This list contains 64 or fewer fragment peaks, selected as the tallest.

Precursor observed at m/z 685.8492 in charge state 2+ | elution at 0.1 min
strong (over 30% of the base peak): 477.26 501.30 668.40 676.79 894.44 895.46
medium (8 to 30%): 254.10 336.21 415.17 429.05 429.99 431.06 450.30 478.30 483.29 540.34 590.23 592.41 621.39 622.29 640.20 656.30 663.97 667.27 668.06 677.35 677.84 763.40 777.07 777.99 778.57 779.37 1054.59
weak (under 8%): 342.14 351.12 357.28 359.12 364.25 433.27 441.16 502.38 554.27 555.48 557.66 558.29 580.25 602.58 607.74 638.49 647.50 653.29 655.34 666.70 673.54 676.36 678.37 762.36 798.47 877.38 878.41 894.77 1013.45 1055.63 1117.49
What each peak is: y5 at 477.26 | y11 at 1117.49 | y12²⁺ at 607.74 | b2 at 254.10 | b8 at 894.44 | y4-NH3 at 359.12 | b3-H2O at 364.25 | b7-NH3 at 762.36 | b8-NH3 at 877.38 | prec-H2O²⁺ at 676.79 | y5 13C at 478.30
Candidate sequences:
#1 RPKPGGWN(deam)TGGSR, 98%
Error: -0.9 ppm; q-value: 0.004; Measured neutral mass: 1369.684 Da; Order not shown by the fragments: K3-N8, T9-R13

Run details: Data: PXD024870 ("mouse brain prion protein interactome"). The sample is from Mus musculus. The study maps proteins near the prion protein (PrP) in adult mouse brain by formaldehyde perfusion crosslinking and co-immunoprecipitation with the PrP-specific antibody D18. Wild-type brain immunoprecipitates (three biological replicates) are compared to immunoprecipitates from Prnp knockout brains, which serve as negative controls. Sample conditions: material: brain; genotype: wild type; treatment: formaldehyde perfusion crosslinking; extract: PrP co-immunoprecipitate (D18 antibody). Proteins were cut into peptides with trypsin. Peptides were fragmented with CID and the spectra were recorded on Orbitrap Fusion ETD. MS2 resolution: low (0.5 m/z tolerance).